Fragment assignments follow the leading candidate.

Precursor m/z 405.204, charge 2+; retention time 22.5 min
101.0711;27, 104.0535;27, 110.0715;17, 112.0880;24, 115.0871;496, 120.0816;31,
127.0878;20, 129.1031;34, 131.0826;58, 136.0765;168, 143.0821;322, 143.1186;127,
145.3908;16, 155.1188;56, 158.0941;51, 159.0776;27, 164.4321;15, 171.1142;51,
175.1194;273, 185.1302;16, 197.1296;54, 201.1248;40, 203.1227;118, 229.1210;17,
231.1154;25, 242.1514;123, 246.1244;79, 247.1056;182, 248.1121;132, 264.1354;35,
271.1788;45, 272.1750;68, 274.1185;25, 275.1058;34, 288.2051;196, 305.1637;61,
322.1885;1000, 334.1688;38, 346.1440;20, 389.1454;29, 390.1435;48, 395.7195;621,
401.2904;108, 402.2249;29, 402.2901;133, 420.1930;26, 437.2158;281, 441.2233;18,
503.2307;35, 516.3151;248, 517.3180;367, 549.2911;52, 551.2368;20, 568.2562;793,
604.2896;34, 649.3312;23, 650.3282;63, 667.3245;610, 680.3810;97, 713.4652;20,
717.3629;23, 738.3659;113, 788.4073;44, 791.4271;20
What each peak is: [(104.0535, "imm M"), (112.0880, "imm R-NH3"), (115.0871, "a2"), (120.0816, "imm F"), (143.0821, "b2"), (143.1186, "internal AV-CO"), (158.0941, "y1-NH3"), (171.1142, "internal AV"), (175.1194, "y1"), (203.1227, "internal VM-CO"), (231.1154, "internal VM"), (242.1514, "b3"), (305.1637, "y2-NH3"), (322.1885, "y2"), (334.1688, "y5++"), (346.1440, "internal VMD"), (420.1930, "y3-NH3"), (437.2158, "y3"), (568.2562, "y4"), (667.3245, "y5"), (738.3659, "y6")]
Best match: AAVMDFR (near certain)
Elemental formula: C35H56N10O10S
Calculated monoisotopic mass: 808.3902 Da
Intensity explained: 58%
Backbone bonds with an ion: 6 of 6
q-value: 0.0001
Source protein: Fe-S oxidoreductase (SAMN02745219_00968, A0A1M6DM28)
Protein positions: 310-316
Precursor neutral mass: 808.393 Da

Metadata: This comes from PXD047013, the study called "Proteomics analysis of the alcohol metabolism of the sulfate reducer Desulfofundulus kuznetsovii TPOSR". The sample derives from Desulfofundulus sp. TPOSR. Sample conditions: strain: TPOSR (DSM 110707); genome: GCF_011393055.1; material: cells; treatment: lactate (20 mM) as electron donor; time: mid-exponential phase. Proteolysis was carried out with trypsin. The measurements used Orbitrap Exploris 480 as the mass spectrometer and HCD for fragmentation.